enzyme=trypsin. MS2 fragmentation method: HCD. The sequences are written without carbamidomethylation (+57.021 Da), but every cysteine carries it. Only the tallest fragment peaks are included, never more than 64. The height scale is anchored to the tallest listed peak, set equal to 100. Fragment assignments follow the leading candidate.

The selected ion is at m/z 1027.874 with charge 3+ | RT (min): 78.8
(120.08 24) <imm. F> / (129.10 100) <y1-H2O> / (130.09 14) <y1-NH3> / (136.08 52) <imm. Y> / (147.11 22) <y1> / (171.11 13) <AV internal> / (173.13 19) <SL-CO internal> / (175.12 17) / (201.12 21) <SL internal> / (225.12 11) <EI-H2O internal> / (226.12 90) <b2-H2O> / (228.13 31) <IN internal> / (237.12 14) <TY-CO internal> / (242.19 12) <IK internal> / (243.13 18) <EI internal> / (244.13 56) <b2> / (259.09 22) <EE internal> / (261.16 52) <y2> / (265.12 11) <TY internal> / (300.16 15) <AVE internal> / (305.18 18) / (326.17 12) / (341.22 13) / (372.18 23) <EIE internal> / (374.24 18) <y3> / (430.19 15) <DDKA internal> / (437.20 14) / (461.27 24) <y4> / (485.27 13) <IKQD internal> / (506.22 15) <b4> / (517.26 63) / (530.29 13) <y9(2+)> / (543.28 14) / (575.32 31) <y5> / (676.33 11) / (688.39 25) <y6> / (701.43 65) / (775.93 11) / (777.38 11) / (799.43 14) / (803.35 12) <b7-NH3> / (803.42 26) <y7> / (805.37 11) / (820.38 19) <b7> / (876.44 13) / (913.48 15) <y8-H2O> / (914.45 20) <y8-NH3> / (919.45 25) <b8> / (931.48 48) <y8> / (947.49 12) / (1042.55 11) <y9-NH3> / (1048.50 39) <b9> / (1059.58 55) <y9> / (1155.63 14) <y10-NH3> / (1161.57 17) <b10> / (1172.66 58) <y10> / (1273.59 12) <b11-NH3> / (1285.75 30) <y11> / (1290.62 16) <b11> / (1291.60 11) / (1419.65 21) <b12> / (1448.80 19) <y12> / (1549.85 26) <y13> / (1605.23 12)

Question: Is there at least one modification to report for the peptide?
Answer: Reportable modification: yes; carbamylation on the N-terminus.

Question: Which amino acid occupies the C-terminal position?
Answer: That is lysine (K).

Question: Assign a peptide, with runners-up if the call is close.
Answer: [Carbamyl]-SLFDDKAVEIEELTYIIKQDINSLNK - very strong